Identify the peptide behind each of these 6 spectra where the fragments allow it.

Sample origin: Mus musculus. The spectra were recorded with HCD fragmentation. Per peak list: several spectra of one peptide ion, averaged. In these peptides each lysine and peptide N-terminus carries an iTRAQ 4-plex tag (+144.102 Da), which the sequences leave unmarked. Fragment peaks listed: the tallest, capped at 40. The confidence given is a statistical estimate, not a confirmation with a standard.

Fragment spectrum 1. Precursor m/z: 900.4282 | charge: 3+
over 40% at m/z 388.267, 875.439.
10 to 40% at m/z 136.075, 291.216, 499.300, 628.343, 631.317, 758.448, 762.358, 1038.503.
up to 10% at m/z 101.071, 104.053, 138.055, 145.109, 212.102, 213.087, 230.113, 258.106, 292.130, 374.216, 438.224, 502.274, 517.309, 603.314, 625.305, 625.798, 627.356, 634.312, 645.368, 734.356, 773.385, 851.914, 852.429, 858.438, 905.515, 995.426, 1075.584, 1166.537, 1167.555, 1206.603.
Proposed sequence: TQQEMLYQTQMS(ph)TFIQEPK
Reliability: 0.65
Other contenders: TQQEMLYQTQMST(ph)FIQEPK, 0.30
Same sequence; the site is what is uncertain.
Protein match: Titin (Ttn, A2ASS6)
Location: 1185-1203
Assigned peaks for the leading candidate:
m/z 291.22: y(1) +K
m/z 388.27: y(2) +P
m/z 517.31: y(3) +E
m/z 645.37: y(4) +Q
m/z 758.45: y(5) +I
m/z 905.52: y(6) +F
m/z 374.22: b(2) +TQ
m/z 502.27: b(3) +Q
m/z 631.32: b(4) +E
m/z 762.36: b(5) +M
m/z 875.44: b(6) +L
m/z 1038.50: b(7) +Y
m/z 499.30: y(3)-18
m/z 627.36: y(4)-18
m/z 628.34: y(4)-17
m/z 1075.58: y(8)-98
m/z 603.31: a(4)
m/z 734.36: a(5)
m/z 212.10: internal QT-18
m/z 230.11: internal QT
m/z 258.11: internal QE
m/z 292.13: internal YQ
m/z 101.07: immonium Q
m/z 104.05: immonium M
m/z 136.08: immonium Y
m/z 145.11: cleaved tag

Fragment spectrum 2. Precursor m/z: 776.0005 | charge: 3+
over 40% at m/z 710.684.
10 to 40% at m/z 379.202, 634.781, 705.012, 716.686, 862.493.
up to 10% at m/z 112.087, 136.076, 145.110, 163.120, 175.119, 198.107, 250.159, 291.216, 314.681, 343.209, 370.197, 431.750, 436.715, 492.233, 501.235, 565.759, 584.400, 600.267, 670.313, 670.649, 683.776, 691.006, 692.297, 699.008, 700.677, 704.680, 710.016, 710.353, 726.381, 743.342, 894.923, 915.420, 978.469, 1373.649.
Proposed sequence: RGLLYDS(ph)S(ph)EEDEERPAR
Reliability: 0.99
Other contenders: none close
Protein match: DNA replication licensing factor MCM2 (Mcm2, P97310)
Location: 133-149
Assigned peaks:
m/z 175.12: y(1) +R
m/z 343.21: y(3) +PA
m/z 250.16: y(4)^2 +R
m/z 314.68: y(5)^2 +E
m/z 379.20: y(6)^2 +E
m/z 436.72: y(7)^2 +D
m/z 501.24: y(8)^2 +E
m/z 565.76: y(9)^2 +E
m/z 584.40: b(4)
m/z 862.49: b(6) +YD
m/z 431.75: b(6)^2
m/z 370.20: y(6)-18^2
m/z 492.23: y(8)-18^2
m/z 600.27: y(10)-98^2
m/z 743.34: prec-98^3
m/z 112.09: immonium R-17
m/z 136.08: immonium Y
m/z 145.11: cleaved tag

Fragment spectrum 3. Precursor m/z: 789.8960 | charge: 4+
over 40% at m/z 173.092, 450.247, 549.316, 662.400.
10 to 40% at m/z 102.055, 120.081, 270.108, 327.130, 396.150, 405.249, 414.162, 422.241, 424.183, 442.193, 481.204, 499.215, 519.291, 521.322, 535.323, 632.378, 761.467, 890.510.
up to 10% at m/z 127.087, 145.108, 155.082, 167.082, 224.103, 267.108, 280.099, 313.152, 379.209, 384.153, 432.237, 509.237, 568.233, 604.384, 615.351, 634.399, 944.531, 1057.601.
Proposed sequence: FSAVLVEPPPLNLPSAGLS(ph)SQELSGPGDGP
Reliability: 0.25
Other contenders: FSAVLVEPPPLNLPSAGLSS(ph)QELSGPGDGP, 0.25; FSAVLVEPPPLNLPS(ph)AGLSSQELSGPGDGP, 0.20; FSAVLVEPPPLNLPSAGLSSQELS(ph)GPGDGP, 0.20
Same sequence; the site is what is uncertain.
Protein match: Transcription intermediary factor 1-beta (Trim28, Q62318)
Location: 805-834
Assigned peaks for the leading candidate:
m/z 173.09: y(2) +GP
m/z 442.19: y(5) +PGD
m/z 499.22: y(6) +G
m/z 379.21: b(2) +FS
m/z 450.25: b(3) +A
m/z 549.32: b(4) +V
m/z 662.40: b(5) +L
m/z 761.47: b(6) +V
m/z 890.51: b(7) +E
m/z 155.08: y(2)-18
m/z 270.11: y(3)-18
m/z 327.13: y(4)-18
m/z 424.18: y(5)-18
m/z 481.20: y(6)-18
m/z 568.23: y(7)-18
m/z 432.24: b(3)-18
m/z 521.32: a(4)
m/z 634.40: a(5)
m/z 313.15: internal PSAG
m/z 405.25: internal PPPL
m/z 422.24: internal PPLN
m/z 519.29: internal PPPLN
m/z 535.32: internal PPLNL
m/z 632.38: internal PPPLNL
m/z 102.06: immonium E
m/z 120.08: immonium F
m/z 145.11: cleaved tag

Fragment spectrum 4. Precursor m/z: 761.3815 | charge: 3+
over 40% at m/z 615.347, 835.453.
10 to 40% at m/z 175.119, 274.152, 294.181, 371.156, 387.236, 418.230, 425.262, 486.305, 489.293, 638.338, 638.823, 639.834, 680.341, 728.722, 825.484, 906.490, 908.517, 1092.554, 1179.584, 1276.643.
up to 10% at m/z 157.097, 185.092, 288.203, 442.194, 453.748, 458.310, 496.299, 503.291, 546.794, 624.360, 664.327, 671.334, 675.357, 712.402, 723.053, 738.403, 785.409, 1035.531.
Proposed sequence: ELVEPLT(ph)PSGEAPNQAHLR
Reliability: 0.99
Other contenders: none close
Protein match: Epidermal growth factor receptor (Egfr, Q01279)
Location: 689-707
Assigned peaks:
m/z 175.12: y(1) +R
m/z 288.20: y(2) +L
m/z 425.26: y(3) +H
m/z 496.30: y(4) +A
m/z 624.36: y(5) +Q
m/z 738.40: y(6) +N
m/z 835.45: y(7) +P
m/z 418.23: y(7)^2
m/z 906.49: y(8) +A
m/z 453.75: y(8)^2
m/z 1035.53: y(9) +E
m/z 1092.55: y(10) +G
m/z 1179.58: y(11) +S
m/z 1276.64: y(12) +P
m/z 638.82: y(12)^2
m/z 274.15: b(1) +E
m/z 387.24: b(2) +L
m/z 486.31: b(3) +V
m/z 615.35: b(4) +E
m/z 712.40: b(5) +P
m/z 825.48: b(6) +L
m/z 680.34: y(13)-98^2
m/z 785.41: y(15)-98^2
m/z 908.52: b(7)-98
m/z 458.31: a(3)
m/z 728.72: prec-98^3
m/z 157.10: internal PS-28
m/z 185.09: internal PS
m/z 371.16: internal PSGE
m/z 442.19: internal PSGEA

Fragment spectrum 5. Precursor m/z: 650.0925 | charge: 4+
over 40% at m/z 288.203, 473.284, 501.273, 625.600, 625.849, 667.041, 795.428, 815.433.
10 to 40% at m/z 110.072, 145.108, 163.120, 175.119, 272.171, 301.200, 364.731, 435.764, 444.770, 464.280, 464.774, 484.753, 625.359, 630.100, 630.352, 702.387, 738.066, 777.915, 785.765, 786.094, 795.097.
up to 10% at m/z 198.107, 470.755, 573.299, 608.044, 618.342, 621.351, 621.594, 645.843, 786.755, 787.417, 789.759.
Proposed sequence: RMS(ph)PKPELTEDQKQEIR
Reliability: 0.99
Other contenders: none close
Protein match: Centrin-2 (Cetn2, Q9R1K9)
Location: 18-34
Assigned peaks:
m/z 175.12: y(1) +R
m/z 288.20: y(2) +I
m/z 473.28: y(6)^2
m/z 645.84: y(9)^2 +TED
m/z 702.39: y(10)^2 +L
m/z 815.43: y(12)^2 +PE
m/z 667.04: y(14)^3 +PK
m/z 484.75: b(5)^2
m/z 464.28: y(6)-18^2
m/z 464.77: y(6)-17^2
m/z 501.27: b(3)-98
m/z 435.76: b(5)-98^2
m/z 777.92: b(11)-98^2
m/z 625.60: prec-98^4
m/z 145.11: cleaved tag
m/z 625.85: prec-98^4 isotope

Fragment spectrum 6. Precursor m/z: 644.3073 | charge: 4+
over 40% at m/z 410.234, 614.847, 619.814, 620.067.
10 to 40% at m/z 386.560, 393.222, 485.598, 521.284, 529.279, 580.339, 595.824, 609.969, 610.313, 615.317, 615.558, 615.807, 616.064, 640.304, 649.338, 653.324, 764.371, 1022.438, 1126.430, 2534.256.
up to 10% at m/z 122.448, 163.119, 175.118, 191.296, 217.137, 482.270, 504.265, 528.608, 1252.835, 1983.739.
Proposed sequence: ERQESLKS(ph)PEEEDQQAFR
Reliability: 0.90
Other contenders: none close
Protein match: Nestin (Nes, Q6P5H2)
Assigned peaks:
m/z 175.12: y(1) +R
m/z 393.22: y(3) +AF
m/z 521.28: y(4) +Q
m/z 649.34: y(5) +Q
m/z 764.37: y(6) +D
m/z 1022.44: y(8) +EE
m/z 580.34: b(7)^2
m/z 504.27: y(4)-17
m/z 614.85: b(8)-98^2
m/z 619.81: prec-98^4
m/z 620.07: prec-98^4 isotope